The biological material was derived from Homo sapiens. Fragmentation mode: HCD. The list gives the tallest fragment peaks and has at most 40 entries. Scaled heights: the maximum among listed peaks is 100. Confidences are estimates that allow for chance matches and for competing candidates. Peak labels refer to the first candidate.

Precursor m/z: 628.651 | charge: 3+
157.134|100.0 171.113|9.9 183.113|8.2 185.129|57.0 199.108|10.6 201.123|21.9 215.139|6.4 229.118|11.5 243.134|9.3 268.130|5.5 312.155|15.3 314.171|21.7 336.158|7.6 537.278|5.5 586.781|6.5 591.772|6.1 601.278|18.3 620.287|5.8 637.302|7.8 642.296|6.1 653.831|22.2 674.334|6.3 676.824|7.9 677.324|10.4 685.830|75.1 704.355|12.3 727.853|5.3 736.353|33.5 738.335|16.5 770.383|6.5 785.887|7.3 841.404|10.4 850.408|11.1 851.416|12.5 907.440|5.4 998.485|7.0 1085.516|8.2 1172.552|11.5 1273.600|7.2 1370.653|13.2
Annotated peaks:
336.16	y3 +M[+15.9949]GL
601.28	y5 +HQ
738.34	y6 +H
851.42	y7 +L
998.49	y8 +F
1085.52	y9 +S
1172.55	y10 +S
586.78	y10++
1273.60	y11 +T
637.30	y11++
1370.65	y12 +P
685.83	y12++
736.35	y13++ +T
785.89	y14++ +V
850.41	y15++ +E
185.13	b2 +AL
314.17	b3 +E
171.11	y2-H2O
537.28	y5-CH4SO
674.33	y6-CH4SO
653.83	y12-CH4SO++
676.82	y12-H2O++
704.36	y13-CH4SO++
841.40	y15-H2O++
157.13	a2
183.11	int(VT-H2O)
199.11	int(TP)
201.12	int(VT)
215.14	int(LE-CO)
229.12	int(EV)
243.13	int(LE)
677.32	y12-H2O++ iso1
Leading candidate: ALEVTPTSSFLHHQM[+15.9949]GL
How sure: very high
Next best: none
Formula: C83H130N22O26S
Matched intensity: 91%
Protein match: Interferon-induced protein with tetratricopeptide repeats 5 (IFIT5, Q13325)
Location: 275-291
Protein's organism: Homo sapiens
Order taken from the database: A1-L2, H13-Q14, M15-L17